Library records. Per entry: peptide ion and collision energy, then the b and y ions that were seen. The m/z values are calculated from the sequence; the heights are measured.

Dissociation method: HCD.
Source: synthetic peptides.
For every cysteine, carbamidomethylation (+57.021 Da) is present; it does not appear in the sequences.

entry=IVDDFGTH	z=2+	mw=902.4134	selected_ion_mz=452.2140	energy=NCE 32
# Peak m/z,intensity,label
156.08,1.000,y1
213.16,0.160,b2
257.12,0.270,y2
314.15,0.290,y3
328.19,0.010,b3
461.21,0.390,y4
576.24,0.180,y5
691.27,0.670,y6
790.34,0.320,y7

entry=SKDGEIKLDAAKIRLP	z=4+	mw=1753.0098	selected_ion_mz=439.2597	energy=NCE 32
# Peak m/z,intensity,label
116.07,0.180,y1
216.13,0.170,b2
229.15,0.050,y2
249.67,0.030,y4++
313.72,0.180,y5++
331.16,0.080,b3
349.24,0.110,y6++
375.58,0.030,y10+++
384.76,0.340,y7++
385.26,0.450,y3
413.27,0.150,y11+++
442.27,0.160,y8++
475.29,0.180,y13+++
493.76,0.130,b9++
498.34,1.000,y4
498.81,0.480,y9++
509.29,0.040,b14+++
513.63,0.470,y14+++
517.23,0.200,b5
529.28,0.050,b10++
556.33,0.080,y15+++
562.86,0.510,y10++
619.40,0.170,y11++
626.43,0.360,y5
630.31,0.110,b6
683.92,0.030,y12++
697.47,0.140,y6
712.44,0.080,y13++
768.51,0.090,y7
769.95,0.050,y14++
883.54,0.140,y8
996.62,0.070,y9

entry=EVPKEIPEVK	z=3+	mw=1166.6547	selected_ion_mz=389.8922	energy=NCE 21
# Peak m/z,intensity,label
147.11,0.080,y1
229.12,0.060,b2
236.64,0.430,y4++
246.18,0.190,y2
326.17,0.040,b3
375.22,0.040,y3
421.75,0.050,y7++
470.28,0.770,y8++
472.28,1.000,y4
583.31,0.020,b5
585.36,0.020,y5
696.39,0.020,b6
714.40,0.060,y6
842.50,0.010,y7

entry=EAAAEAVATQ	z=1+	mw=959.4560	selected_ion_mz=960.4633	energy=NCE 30
# Peak m/z,intensity,label
147.08,0.210,y1
201.09,0.290,b2
248.12,0.200,y2
272.12,0.770,b3
319.16,0.110,y3
343.16,0.800,b4
472.20,0.450,b5
543.24,1.000,b6
642.31,0.510,b7
713.35,0.150,b8